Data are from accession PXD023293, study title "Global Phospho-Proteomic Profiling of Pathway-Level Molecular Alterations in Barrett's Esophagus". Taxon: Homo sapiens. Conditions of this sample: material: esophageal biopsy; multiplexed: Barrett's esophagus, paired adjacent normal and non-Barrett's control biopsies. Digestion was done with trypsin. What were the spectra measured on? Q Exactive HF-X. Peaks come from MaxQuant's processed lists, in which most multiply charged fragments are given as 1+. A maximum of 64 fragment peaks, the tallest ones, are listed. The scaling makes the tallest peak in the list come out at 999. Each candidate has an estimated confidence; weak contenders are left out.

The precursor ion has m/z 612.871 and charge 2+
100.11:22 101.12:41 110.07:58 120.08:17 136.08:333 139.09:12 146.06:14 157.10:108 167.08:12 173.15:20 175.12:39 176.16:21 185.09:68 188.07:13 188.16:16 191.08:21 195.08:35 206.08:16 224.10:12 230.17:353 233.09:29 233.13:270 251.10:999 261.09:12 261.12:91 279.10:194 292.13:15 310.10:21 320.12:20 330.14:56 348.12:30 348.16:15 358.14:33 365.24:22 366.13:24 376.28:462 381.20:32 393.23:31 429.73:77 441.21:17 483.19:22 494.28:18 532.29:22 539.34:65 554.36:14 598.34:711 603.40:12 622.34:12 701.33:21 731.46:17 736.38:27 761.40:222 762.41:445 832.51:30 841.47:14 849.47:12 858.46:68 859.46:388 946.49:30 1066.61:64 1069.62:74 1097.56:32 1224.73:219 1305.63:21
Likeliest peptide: [+229.1629]-YTGANLK[+229.1629] [95%]
Mods: a TMT 6/10/11-plex tag on the N-terminus and a TMT 6/10/11-plex tag on K7
Elemental formula: C50[13C]8H95N11[15N]2O15
Theoretical neutral mass: 1223.7280 Da
Intensity explained: 25%
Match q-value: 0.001
Protein: Tyrosine-protein phosphatase non-receptor type 13 (PTPN13, Q12923)
Location: 2192-2198
Species: Homo sapiens
Measured neutral mass: 1223.727 Da
Order taken from the database: G3-A4
Peak annotations:
  136.08 imm. Y
  230.17 tag ion
  365.24 a1
  376.28 y1
  393.23 b1
  494.28 b2
  603.40 y3
  622.34 b4
  731.46 y5
  736.38 b5
  832.51 y6
  849.47 b6
  1224.73 precursor